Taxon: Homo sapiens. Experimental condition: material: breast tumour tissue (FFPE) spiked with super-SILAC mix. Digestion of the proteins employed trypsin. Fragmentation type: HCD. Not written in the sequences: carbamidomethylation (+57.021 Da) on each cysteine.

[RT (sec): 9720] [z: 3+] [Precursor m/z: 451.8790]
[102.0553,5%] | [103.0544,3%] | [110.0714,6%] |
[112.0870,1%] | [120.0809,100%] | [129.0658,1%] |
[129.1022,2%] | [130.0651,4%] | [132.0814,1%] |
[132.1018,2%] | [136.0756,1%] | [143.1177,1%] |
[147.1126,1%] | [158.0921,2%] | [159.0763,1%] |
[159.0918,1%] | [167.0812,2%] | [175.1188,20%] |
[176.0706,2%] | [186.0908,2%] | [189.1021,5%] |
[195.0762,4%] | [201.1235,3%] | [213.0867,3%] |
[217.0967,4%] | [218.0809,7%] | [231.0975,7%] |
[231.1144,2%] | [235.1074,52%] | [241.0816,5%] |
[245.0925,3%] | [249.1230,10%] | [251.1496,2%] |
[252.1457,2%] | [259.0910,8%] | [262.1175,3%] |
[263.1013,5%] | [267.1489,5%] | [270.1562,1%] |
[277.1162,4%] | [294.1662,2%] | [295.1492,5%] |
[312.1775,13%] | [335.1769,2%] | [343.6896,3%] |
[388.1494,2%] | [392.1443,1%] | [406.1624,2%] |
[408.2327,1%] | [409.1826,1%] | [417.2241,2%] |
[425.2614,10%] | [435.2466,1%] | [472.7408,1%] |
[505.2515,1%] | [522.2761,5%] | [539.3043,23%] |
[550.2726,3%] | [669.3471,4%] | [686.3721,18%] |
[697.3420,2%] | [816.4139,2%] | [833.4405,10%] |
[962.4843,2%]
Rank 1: N(+0.98)FEEFFNLHR
Confidence: secure
Elemental formula: C63H84N16O18
Theoretical neutral mass: 1352.6150 Da
Precursor error: +0.2 ppm
Bonds covered: 8 of 9
Protein match: Interferon-induced GTP-binding protein Mx1 (MX1, P20591)
Protein positions: 491-500
Organism: Homo sapiens
Measured neutral mass: 1352.615 Da
Fragment assignments: {"Imm-E": 102.0553, "Imm-H": 110.0714, "Imm-R-NH3": 112.0870, "Imm-F": 120.0809, "y1-NH3": 158.0921, "y1": 175.1188, "internal-EE-CO": 231.0975, "a2": 235.1074, "internal-EE-H2O": 241.0816, "b2-H2O": 245.0925, "internal-FE-CO": 249.1230, "internal-LH": 251.1496, "internal-EE": 259.0910, "internal-FN": 262.1175, "b2": 263.1013, "y4^2": 270.1562, "internal-FE": 277.1162, "y2-H2O": 294.1662, "y2-NH3": 295.1492, "y2": 312.1775, "y5-NH3^2": 335.1769, "y5^2": 343.6896, "internal-FEE-H2O": 388.1494, "b3": 392.1443, "internal-FEE": 406.1624, "y3-NH3": 408.2327, "y6^2": 417.2241, "y3": 425.2614, "y7-H2O^2": 472.7408, "y4-NH3": 522.2761, "y4": 539.3043, "y5-NH3": 669.3471, "y5": 686.3721, "y6-NH3": 816.4139, "y6": 833.4405, "y7": 962.4843}